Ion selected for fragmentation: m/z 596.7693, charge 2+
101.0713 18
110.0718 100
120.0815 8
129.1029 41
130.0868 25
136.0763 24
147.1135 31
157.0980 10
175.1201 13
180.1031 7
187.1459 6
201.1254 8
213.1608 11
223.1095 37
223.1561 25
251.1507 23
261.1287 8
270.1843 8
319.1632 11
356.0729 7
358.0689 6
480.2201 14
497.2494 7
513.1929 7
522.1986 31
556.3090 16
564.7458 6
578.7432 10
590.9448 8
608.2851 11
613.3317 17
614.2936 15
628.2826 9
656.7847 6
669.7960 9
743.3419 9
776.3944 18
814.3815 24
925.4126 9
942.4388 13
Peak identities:
ion	m/z
y1	175.1201
y4	614.2936
y5	743.3419
y6	814.3815
y7	942.4388
y7-NH3	925.4126
a2	223.1095
imm. Q	101.0713
imm. F	120.0815
imm. Y	136.0763
Interpretation: SYQAEYFER
Confidence: confident, 99%
Mods: none | Elemental formula: C54H73N13O18 | Calculated monoisotopic mass: 1191.5197 Da | Bonds covered: 5 of 8 | Source protein: Peroxisomal coenzyme A diphosphatase 1, peroxisomal (PCD1, Q12524) | Precursor neutral mass: 1191.524 Da | Residues whose order the peaks leave open: S1-Y2, Y6-E8

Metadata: The biological source of the sample is Saccharomyces cerevisiae. The sample: material: mitochondria; genotype: fmp40 deletion; method: Orbitrap Exploris 480, DDA positive mode. The digestion used trypsin. Fragmentation | HCD.